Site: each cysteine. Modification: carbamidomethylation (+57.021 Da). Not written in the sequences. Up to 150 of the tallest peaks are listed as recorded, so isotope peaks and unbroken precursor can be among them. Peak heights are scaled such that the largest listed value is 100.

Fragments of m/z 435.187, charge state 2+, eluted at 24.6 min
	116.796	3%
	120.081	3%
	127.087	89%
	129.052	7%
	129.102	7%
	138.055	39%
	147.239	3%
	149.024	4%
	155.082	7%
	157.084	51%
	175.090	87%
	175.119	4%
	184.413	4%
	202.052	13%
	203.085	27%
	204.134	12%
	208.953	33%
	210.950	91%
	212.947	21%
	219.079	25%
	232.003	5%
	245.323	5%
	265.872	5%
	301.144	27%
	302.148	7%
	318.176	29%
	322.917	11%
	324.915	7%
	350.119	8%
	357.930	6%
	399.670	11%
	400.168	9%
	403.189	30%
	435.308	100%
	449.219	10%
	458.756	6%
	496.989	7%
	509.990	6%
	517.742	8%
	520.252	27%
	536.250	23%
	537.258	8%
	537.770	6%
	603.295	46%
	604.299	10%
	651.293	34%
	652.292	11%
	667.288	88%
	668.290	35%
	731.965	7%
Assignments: 204.134: y2; 318.176: y3; 449.219: y4; 520.252: y5; 651.293: y6; 399.670: y7++; 219.079: b2; 350.119: b3; 129.102: y1-H2O; 155.082: b2-CH4SO; 403.189: precursor-CH4SO++; 400.168: y7++ isotope; 652.292: y6 isotope
Call: AM(ox)MAMNGK
Estimated probability: 85%
Alternatives: AMM(ox)AMNGK (prob. 10%)
Same sequence; the site is what is uncertain.
Modified residues: oxidation on M2 | Chemical formula: C33H60N10O11S3 | Calculated monoisotopic mass: 868.3605 Da | Intensity explained: 20% | Cleavages seen: 6 of 7 | Protein: Cold-inducible RNA-binding protein (CIRBP, Q14011) | Protein positions: 63-70 | Residues the ladder does not order: G7-K8

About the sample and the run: Sample from Homo sapiens. How were the ions fragmented? By HCD.